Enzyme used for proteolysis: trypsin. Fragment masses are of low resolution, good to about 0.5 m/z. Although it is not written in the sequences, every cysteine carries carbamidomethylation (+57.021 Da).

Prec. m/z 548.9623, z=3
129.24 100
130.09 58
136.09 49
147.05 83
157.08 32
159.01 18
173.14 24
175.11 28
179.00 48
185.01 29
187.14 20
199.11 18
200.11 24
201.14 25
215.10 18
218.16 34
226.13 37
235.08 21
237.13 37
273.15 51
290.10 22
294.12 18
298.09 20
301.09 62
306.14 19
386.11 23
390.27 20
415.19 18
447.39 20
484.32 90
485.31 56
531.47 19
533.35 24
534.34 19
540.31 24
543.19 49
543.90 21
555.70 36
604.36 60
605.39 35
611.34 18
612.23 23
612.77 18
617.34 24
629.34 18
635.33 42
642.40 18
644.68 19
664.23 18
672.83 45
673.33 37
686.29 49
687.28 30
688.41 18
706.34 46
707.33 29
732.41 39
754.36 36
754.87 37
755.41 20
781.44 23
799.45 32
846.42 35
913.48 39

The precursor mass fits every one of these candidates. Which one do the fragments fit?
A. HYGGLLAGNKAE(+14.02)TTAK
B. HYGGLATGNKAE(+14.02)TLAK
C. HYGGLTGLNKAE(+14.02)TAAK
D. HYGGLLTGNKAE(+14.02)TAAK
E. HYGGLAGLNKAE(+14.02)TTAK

The answer is C.

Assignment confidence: 0.90
Peak assignments: y1 (147.05); y2 (218.16); y4 (390.27); y5 (533.35); y6 (604.36); y7 (732.41); y8 (846.42); y13^2 (644.68); y14^2 (672.83); y15^2 (754.87); b2 (301.09); b4 (415.19); b6 (629.34); b7 (686.29); b8 (799.45); b9 (913.48); y2-18 (200.11); y2-17 (201.14); b6-18 (611.34); a2 (273.15); parent-18^3 (543.19); imm Y (136.09)